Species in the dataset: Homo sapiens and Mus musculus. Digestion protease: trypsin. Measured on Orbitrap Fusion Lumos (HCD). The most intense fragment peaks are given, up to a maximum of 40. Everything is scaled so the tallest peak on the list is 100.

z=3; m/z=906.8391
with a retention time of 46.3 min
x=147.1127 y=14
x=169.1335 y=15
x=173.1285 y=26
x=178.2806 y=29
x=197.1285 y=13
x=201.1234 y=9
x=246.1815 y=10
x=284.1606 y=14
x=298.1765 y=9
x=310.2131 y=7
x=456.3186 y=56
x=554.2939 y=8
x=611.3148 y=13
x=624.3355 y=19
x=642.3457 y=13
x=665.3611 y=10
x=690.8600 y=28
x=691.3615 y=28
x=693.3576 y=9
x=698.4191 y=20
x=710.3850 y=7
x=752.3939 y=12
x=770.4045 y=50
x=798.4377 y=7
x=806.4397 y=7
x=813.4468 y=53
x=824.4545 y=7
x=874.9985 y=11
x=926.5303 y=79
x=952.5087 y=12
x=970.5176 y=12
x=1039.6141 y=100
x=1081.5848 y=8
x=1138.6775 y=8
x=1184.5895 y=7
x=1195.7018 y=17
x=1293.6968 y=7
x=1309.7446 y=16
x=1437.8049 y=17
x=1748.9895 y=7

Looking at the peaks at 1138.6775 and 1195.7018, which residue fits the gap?
The peaks are 57.0243 apart, matching glycine (G) with residue mass 57.0215.

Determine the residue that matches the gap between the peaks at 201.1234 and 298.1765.
The match is proline (P): gap 97.0531, residue mass 97.0528.

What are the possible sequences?
1. SIPVSGTSIQPTLGANGVILDNQPIVK (prob. 0.99)

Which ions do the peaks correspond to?
147.11: y_1
169.13: internal-PV-CO
173.13: a_2
197.13: internal-PV
201.12: b_2
246.18: y_2
284.16: internal-PVS
298.18: b_3
310.21: internal-IPV
456.32: y_4
554.29: internal-PTLGAN
624.34: b_7-H2O
642.35: b_7
698.42: y_6
813.45: y_7
824.45: b_9-H2O
875.00: y_17++
926.53: y_8
952.51: b_10-H2O
970.52: b_10
1039.61: y_9
1138.68: y_10
1195.70: y_11
1309.74: y_12
1437.80: y_14
1748.99: y_17

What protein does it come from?
Chromodomain-helicase-DNA-binding protein 9 (CHD9, Q3L8U1, Homo sapiens), residues 2403 to 2429.

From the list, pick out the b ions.
b2, b3, b7 and b10.

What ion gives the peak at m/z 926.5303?
Ion y_8 is the peak at m/z 926.5303: the last 8 residues (LDNQPIVK), charge 1+.

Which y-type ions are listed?
y1, y2, y4, y6, y7, y8, y9, y10, y11, y12, y14 and y17.